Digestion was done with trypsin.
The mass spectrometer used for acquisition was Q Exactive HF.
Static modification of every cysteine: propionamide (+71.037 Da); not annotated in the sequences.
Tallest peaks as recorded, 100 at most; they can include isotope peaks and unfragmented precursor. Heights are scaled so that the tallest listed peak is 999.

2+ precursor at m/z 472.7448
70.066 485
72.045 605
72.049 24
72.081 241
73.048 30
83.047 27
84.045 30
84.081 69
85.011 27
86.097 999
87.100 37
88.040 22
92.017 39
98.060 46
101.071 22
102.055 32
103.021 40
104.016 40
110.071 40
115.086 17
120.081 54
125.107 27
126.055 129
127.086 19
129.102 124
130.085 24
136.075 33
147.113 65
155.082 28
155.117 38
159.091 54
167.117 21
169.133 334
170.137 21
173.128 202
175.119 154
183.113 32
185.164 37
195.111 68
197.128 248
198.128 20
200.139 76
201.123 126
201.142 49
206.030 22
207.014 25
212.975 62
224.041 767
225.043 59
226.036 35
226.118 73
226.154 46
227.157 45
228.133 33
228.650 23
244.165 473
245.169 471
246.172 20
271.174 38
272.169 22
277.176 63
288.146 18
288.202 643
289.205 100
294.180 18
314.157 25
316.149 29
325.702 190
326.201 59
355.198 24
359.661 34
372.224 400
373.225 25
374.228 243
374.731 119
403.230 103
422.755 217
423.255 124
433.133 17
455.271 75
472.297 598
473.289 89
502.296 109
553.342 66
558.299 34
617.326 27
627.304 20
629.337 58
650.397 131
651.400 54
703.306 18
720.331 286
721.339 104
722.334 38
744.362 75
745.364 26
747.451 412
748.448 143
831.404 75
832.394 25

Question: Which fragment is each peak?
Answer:
* 147.11 = y(1)
* 372.22 = y(3)
* 558.30 = y(4)
* 629.34 = y(5)
* 744.36 = y(6)
* 831.40 = y(7)
* 201.12 = b(2)
* 316.15 = b(3)
* 129.10 = y(1)-H2O
* 130.09 = y(1)-NH3
* 355.20 = y(3)-NH3
* 183.11 = b(2)-H2O
* 173.13 = a(2)
* 70.07 = P immonium
* 84.05 = Q-NH3 immonium
* 84.08 = K-NH3 immonium
* 86.10 = L/I immonium
* 88.04 = D immonium
* 101.07 = Q immonium
* 159.09 = W immonium
* 87.10 = L/I immonium 13C
* 373.23 = y(3) 13C
* 745.36 = y(6) 13C

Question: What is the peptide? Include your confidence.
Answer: LSDAWPQK
Confidence: strong
Close rivals: LSDAWQPK (very weak)

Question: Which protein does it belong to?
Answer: TraB domain-containing protein (TRABD, Q58DF3), residues 370 to 377.

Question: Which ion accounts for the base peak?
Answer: m/z 86.097, ion L/I immonium, the immonium ion of leucine or isoleucine.

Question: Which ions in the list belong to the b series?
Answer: b2 and b3.